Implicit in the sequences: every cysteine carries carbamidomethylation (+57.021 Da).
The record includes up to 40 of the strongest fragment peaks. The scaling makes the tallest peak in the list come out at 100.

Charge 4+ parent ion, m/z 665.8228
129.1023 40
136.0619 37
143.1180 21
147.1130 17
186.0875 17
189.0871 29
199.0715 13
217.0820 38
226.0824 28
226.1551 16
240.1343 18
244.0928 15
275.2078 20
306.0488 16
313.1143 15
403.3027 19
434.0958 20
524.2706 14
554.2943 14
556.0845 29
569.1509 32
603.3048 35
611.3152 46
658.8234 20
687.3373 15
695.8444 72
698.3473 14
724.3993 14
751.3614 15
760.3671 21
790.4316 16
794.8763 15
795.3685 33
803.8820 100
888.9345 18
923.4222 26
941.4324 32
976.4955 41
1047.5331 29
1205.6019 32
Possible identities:
  ENSPKQEAGISEGQGTAGEEEEKKK | firm, 99%
Modifications: none
Formula: C108H178N32O46
Calculated monoisotopic mass: 2659.2573 Da
Precursor neutral mass: 2659.262 Da
Residues whose order the peaks leave open: E1-N2, S3-A8, G13-Q14, G15-T16, G18-E19
Interpreted peaks: y1-H2O+ (129.1023); y1+ (147.1130); internal GQ (186.0875); internal SE-CO (189.0871); internal SE-H2O (199.0715); internal SE (217.0820); b2-H2O+ (226.0824); internal PK (226.1551); b2+ (244.0928); y2+ (275.2078); b3-H2O+ (313.1143); y3+ (403.3027); y9++ (524.2706); internal PKQEA (554.2943); y11++ (603.3048); internal PKQEAG (611.3152); y12-NH3++ (658.8234); y13-NH3++ (687.3373); y13++ (695.8444); y14-H2O++ (751.3614); y14++ (760.3671); y6+ (790.4316); y15-H2O++ (794.8763); b7-H2O+ (795.3685); y15++ (803.8820); y17++ (888.9345); b9-H2O+ (923.4222); b9+ (941.4324); y8+ (976.4955); y9+ (1047.5331); y11+ (1205.6019)

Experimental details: In terms of species, the sample is from Homo sapiens. Precursors were fragmented using HCD.